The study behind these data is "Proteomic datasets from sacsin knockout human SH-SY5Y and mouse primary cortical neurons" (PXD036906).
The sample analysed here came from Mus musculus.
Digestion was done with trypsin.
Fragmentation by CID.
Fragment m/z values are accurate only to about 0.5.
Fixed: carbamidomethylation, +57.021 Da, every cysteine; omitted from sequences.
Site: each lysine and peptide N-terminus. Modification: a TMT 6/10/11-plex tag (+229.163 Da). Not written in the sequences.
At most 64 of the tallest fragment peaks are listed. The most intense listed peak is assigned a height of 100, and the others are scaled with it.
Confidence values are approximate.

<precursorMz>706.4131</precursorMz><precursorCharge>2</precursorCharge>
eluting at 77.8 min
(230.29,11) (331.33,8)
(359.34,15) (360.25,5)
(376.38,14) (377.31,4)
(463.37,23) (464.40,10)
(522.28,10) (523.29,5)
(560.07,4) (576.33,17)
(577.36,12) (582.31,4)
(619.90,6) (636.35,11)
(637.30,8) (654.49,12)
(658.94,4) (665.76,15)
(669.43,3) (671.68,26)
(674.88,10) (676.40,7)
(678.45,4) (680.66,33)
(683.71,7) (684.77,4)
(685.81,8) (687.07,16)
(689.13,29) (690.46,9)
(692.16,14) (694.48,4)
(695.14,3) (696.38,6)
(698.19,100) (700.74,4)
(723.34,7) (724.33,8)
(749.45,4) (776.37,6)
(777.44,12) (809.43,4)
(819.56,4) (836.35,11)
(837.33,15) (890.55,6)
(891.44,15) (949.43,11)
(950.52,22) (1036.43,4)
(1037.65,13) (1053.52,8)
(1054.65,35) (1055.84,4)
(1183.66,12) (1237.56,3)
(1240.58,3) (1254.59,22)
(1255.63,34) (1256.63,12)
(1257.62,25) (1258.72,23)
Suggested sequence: EYNSLLSK (confidence 99%)
PTMs: only the fixed ones; Elemental formula: C58[13C]8H108N12[15N]2O19; Bonds covered: 7 of 7; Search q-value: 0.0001; From protein: Rho GTPase-activating protein 21 (Arhgap21, Q6DFV3); Protein's organism: Mus musculus
Fragment annotation: a1+ (331.33) | b1+ (359.34) | b1+ isotope (360.25) | y1+ (376.38) | y1+ isotope (377.31) | y2+ (463.37) | b2+ (522.28) | y3+ (576.33) | b3+ (636.35) | b4+ (723.34) | y5+ (776.37) | b5-NH3+ (819.56) | b5+ (836.35) | y6+ (890.55) | b6+ (949.43) | y7+ (1053.52)